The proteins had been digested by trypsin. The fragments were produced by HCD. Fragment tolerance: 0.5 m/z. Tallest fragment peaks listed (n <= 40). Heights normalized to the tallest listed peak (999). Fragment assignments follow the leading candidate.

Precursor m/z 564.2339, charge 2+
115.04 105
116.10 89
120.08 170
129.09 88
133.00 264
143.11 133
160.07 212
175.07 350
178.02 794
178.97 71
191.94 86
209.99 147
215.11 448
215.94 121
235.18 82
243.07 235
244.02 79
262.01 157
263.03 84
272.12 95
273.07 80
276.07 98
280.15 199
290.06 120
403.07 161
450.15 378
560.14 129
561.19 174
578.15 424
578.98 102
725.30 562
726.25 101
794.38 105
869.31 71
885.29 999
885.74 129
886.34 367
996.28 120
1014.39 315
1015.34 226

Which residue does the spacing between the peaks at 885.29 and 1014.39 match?
The match is glutamate (E): gap 129.10, residue mass 129.04.

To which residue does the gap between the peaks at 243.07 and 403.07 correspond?
The step is 160.00; cysteine (C) with carbamidomethylation has residue mass 160.03 and matches it.

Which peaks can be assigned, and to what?
120.08 immonium F | 175.07 y1 | 215.11 a2 | 243.07 b2 | 272.12 y2-H2O | 290.06 y2 | 403.07 b3 | 450.15 y3 | 560.14 y4-H2O | 561.19 y4-NH3 | 578.15 y4 | 578.98 y4 13C | 725.30 y5 | 726.25 y5 13C | 885.29 y6 | 996.28 y7-H2O | 1014.39 y7 | 1015.34 y7 13C

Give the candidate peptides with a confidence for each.
* LEC(cam)FQC(cam)DR [near certain, 99%]

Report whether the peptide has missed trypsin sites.
No, none.

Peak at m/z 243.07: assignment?
The ion observed at m/z 243.07 is b2. It represents the first 2 residues (LE), charge 1+.

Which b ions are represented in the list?
b2 and b3.